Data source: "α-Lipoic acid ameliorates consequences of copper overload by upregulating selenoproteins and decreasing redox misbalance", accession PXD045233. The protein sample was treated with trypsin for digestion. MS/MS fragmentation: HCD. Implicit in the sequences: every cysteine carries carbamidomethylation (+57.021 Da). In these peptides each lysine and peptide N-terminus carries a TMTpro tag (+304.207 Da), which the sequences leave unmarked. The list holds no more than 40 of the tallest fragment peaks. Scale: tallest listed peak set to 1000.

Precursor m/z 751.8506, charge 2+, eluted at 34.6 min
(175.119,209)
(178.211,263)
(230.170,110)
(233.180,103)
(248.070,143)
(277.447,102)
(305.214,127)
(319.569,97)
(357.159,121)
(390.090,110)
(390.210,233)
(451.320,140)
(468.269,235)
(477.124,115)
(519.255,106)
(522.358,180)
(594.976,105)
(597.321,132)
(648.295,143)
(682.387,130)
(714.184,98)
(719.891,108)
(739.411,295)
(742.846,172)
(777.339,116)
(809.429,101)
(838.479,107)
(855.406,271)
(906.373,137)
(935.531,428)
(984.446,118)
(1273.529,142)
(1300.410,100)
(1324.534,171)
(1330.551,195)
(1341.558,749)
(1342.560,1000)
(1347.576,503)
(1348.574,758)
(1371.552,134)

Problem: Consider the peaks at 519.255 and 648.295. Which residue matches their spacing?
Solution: Gap of 129.040 observed, consistent with residue mass 129.043 for glutamate (E).

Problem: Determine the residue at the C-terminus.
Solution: Arginine, written R.

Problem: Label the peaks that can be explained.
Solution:
y1+ 175.119
whole tag 305.214
y3+ 390.210
y4+ 519.255
b2+ 597.321
y5+ 648.295
precursor-H2O++ 742.846
y6+ 777.339
b4+ 855.406
y7+ 906.373
b5+ 984.446

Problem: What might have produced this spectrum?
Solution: YEEEEEQSR - 99%

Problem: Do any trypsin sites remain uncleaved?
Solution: No.

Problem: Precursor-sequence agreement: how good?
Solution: Calculated m/z: 751.8501; error: +0.6 ppm.